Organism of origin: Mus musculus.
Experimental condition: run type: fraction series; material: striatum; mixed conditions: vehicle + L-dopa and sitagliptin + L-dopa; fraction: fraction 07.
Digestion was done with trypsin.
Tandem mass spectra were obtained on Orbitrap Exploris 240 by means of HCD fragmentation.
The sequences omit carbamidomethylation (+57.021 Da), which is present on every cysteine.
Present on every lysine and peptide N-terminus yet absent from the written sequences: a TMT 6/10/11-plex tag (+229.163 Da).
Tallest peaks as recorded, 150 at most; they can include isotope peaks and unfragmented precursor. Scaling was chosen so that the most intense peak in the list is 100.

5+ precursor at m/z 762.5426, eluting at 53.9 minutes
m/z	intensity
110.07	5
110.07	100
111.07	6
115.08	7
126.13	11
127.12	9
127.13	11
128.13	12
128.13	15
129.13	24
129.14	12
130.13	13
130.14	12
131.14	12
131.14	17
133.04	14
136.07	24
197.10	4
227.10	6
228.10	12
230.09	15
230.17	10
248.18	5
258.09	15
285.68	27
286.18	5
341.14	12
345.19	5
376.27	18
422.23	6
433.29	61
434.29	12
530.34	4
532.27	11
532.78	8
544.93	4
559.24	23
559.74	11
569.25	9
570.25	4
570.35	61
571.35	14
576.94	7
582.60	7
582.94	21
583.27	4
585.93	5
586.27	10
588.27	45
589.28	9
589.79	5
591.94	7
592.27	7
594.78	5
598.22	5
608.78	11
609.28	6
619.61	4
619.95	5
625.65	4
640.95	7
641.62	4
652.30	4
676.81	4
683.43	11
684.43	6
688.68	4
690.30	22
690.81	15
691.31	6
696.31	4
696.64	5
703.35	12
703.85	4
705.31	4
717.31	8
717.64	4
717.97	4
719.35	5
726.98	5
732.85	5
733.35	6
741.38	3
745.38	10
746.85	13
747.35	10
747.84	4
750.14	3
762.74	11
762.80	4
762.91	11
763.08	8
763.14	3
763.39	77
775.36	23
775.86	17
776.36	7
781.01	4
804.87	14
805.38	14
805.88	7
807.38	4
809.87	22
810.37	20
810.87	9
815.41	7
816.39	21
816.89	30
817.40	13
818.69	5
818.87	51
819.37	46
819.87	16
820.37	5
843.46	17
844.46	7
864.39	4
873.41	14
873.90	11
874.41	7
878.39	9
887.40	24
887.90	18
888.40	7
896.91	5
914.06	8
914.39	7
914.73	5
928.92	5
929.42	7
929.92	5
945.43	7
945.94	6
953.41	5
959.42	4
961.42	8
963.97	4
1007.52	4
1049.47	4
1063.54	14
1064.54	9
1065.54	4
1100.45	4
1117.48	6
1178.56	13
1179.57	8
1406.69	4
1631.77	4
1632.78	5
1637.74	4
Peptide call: DAGDEREDVYIGSHM(+15.99)PCPENLN(+0.98)GYCIHGK (0.98)
Mods: oxidation on M15 and deamidation on N22
Elemental formula: C155[13C]8H248N42[15N]2O55S3
Monoisotopic mass: 3807.7333 Da
Precursor error: -14.9 ppm
Explained intensity: 74%
From protein: Tomoregulin-1 (Tmeff1, Q6PFE7)
Taxon: Mus musculus
Precursor neutral mass: 3807.677 Da
Residues whose order the peaks leave open: A2-D4, E7-D8, P16-C17, P18-E19, N20-L21, G23-Y24
Fragment ions: y1 = 376.27, y2 = 433.29, y3 = 570.35, y3++ = 285.68, y4 = 683.43, y5 = 843.46, y5++ = 422.23, y7 = 1063.54, y7++ = 532.27, y8 = 1178.56, y8++ = 589.79, y10++ = 703.35, y12 = 1631.77, y12++ = 816.39, b1 = 345.19, b4 = 588.27, b5 = 717.31, b6 = 873.41, b8 = 1117.48, b8++ = 559.24, b9++ = 608.78, b10++ = 690.30, b11++ = 746.85, b12++ = 775.36, b13++ = 818.87, b14++ = 887.40, b14+++ = 591.94, b15+++ = 640.95, y12-H2O++ = 807.38, b8-NH3 = 1100.45, b13-H2O++ = 809.87, b14-H2O++ = 878.39, int. PE = 227.10, int. PC-CO = 230.09, int. PC = 258.09, int. PEN = 341.14, int. PENLN(+0.98) = 569.25, int. PCPEN = 598.22, H immonium = 110.07, C(cam) immonium = 133.04, Y immonium = 136.07, tag ion = 230.17, reporter = 126.13, reporter = 127.12, reporter = 127.13, reporter = 128.13, reporter = 128.13, reporter = 129.13, reporter = 129.14, reporter = 130.13, reporter = 130.14, reporter = 131.14, reporter = 131.14, H immonium 13C = 111.07, y3++ 13C = 286.18, y2 13C = 434.29, y7++ 13C = 532.78, b8++ 13C = 559.74, int. PENLN(+0.98) 13C = 570.25, y3 13C = 571.35, b4 13C = 589.28, b14+++ 13C = 592.27, b9++ 13C = 609.28, y4 13C = 684.43, b10++ 13C = 690.81, b10++ 13C2 = 691.31, y10++ 13C = 703.85, b11++ 13C = 747.35, b11++ 13C2 = 747.84, b12++ 13C = 775.86, b12++ 13C2 = 776.36, b13-H2O++ 13C = 810.37, b13-H2O++ 13C2 = 810.87, y12++ 13C = 816.89, y12++ 13C2 = 817.40, b13++ 13C = 819.37, b13++ 13C2 = 819.87, b13++ 13C3 = 820.37, y5 13C = 844.46, b6 13C = 874.41, b14++ 13C = 887.90, b14++ 13C2 = 888.40, y7 13C = 1064.54, y7 13C2 = 1065.54, y8 13C = 1179.57, y12 13C = 1632.78